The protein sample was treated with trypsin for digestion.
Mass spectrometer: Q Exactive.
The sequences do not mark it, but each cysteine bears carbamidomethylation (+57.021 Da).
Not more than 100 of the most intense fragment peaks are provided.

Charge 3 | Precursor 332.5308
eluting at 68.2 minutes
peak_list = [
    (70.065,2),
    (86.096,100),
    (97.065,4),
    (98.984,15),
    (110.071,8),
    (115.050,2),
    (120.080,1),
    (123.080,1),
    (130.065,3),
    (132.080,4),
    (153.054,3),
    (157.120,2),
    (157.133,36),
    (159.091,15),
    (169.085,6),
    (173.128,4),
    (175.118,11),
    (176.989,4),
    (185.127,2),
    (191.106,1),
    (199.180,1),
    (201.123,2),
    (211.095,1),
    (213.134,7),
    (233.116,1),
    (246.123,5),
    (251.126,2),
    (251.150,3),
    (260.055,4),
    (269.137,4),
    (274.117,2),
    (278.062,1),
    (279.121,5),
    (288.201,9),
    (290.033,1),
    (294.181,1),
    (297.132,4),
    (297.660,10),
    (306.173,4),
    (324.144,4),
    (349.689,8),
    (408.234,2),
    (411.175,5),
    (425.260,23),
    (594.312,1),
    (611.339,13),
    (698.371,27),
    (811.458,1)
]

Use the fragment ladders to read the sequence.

The precursor's neutral mass is 994.571 Da, given m/z 332.5308 and charge 3+.

Starting from water plus a proton (19.018), the y series reads from the C-terminus:
y1 175.118: +156.100 = R
y2 288.201: +113.083 = L/I
y3 425.260: +137.059 = H
y4 611.339: +186.079 = W
y5 698.371: +87.032 = S
y6 811.458: +113.087 = L/I
Last y -> MH+ (whole peptide): 184.12 = a gap consistent with A + L/I

Sequence with mass gaps: <184.12>LSWHLR. L stands for leucine or isoleucine, which have the same mass.

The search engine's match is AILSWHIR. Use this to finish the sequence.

Gap 184.12 -> AI (184.121)
The whole peptide comes to 994.571 Da, against 994.571 measured.

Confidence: 99%
Peak annotations:
  86.096 imm L/I
  110.071 imm H
  157.133 a2
  159.091 imm W
  173.128 internal LS-CO
  175.118 y1
  185.127 b2
  201.123 internal LS
  213.134 y3++
  246.123 internal SW-CO
  251.150 internal HI
  274.117 internal SW
  288.201 y2
  297.660 y4-NH3++
  306.173 y4++
  324.144 internal WH
  349.689 y5++
  408.234 y3-NH3
  411.175 internal SWH
  425.260 y3
  594.312 y4-NH3
  611.339 y4
  698.371 y5
  811.458 y6